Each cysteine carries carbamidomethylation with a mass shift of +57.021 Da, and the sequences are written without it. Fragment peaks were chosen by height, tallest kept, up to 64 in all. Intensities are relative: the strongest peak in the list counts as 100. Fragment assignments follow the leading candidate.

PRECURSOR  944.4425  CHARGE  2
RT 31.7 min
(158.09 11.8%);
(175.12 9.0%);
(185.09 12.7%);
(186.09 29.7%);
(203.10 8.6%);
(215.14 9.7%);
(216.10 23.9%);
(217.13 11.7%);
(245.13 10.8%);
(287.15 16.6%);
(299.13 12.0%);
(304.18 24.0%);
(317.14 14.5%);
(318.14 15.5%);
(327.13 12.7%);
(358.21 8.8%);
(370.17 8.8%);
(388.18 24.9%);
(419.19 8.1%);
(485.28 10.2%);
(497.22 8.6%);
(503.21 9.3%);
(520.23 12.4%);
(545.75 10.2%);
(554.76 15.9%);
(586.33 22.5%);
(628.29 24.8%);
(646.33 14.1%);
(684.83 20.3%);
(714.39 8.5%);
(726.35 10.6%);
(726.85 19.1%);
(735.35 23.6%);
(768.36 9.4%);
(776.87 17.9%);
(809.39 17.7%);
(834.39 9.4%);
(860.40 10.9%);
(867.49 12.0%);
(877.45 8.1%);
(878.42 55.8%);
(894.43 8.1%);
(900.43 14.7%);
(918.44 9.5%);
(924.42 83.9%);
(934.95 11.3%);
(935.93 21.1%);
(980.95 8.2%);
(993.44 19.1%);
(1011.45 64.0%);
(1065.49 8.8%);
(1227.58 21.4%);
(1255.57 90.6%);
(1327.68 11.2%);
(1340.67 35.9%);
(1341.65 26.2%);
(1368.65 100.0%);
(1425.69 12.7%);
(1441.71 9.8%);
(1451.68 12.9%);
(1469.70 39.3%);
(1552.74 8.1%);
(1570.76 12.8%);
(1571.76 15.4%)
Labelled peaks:
- y(4), 318.14
- y(5) +T, 419.19
- y(6) +T, 520.23
- y(9) +PFL, 877.45
- b(2) +FR, 304.18
- b(6), 646.33
- b(7) +Y, 809.39
- b(8) +D, 924.42
- b(9) +S, 1011.45
- b(10) 2+ +P, 554.76
- b(11) +F, 1255.57
- b(11) 2+, 628.29
- b(12) +L, 1368.65
- b(12) 2+, 684.83
- b(13) +T, 1469.70
- b(13) 2+, 735.35
- b(14) +T, 1570.76
- b(16) 2+ +NA, 878.42
- y(3)-H2O, 186.09
- y(6)-NH3, 503.21
- b(2)-NH3, 287.15
- b(9)-H2O, 993.44
- b(9)-H2O 2+, 497.22
- b(10)-H2O 2+, 545.75
- b(13)-H2O, 1451.68
- b(13)-H2O 2+, 726.35
- b(14)-H2O, 1552.74
- b(14)-H2O 2+, 776.87
- b(15)-NH3 2+, 834.39
- a(11), 1227.58
- a(13), 1441.71
- p-NH3 2+, 935.93
- int. PS, 185.09
- int. TT, 203.10
- int. LT, 215.14
- int. TN, 216.10
- int. PF-CO, 217.13
- int. PF, 245.13
- int. TTN-H2O, 299.13
- int. TTN, 317.14
- int. PFL, 358.21
- int. TTNA, 388.18
- b(14) M+1, 1571.76
Possible peptides:
- FRPSSAYDSPFLTTNAGG | 99%
Mods: none | Calculated monoisotopic mass: 1886.8799 Da | Mass error: -5.0 ppm | Bond coverage: 11 of 17 | Neutral mass: 1886.870 Da | Residues the ladder does not order: F1-R2, P3-A6, N15-A16

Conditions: The sample was sourced from Nicotiana benthamiana. The study asks how TOR kinase regulates the chloroplast ppGpp synthase RSH3. Proteomic runs in Nicotiana benthamiana leaves test proximity labelling of proteins by TurboID-LST8 against a TurboID-YFP control (with or without co-expressed RSH3-GFP, 30 min or 2 h biotin). They also map phosphosites on immunoprecipitated RSH3 N-terminal region-GFP after TOR inhibition with AZD-8055 or a mock control. Conditions of this sample: material: leaf; treatment: vehicle (DMSO). The protease used was trypsin. The fragmentation method was HCD, and the measurements were made on Q Exactive.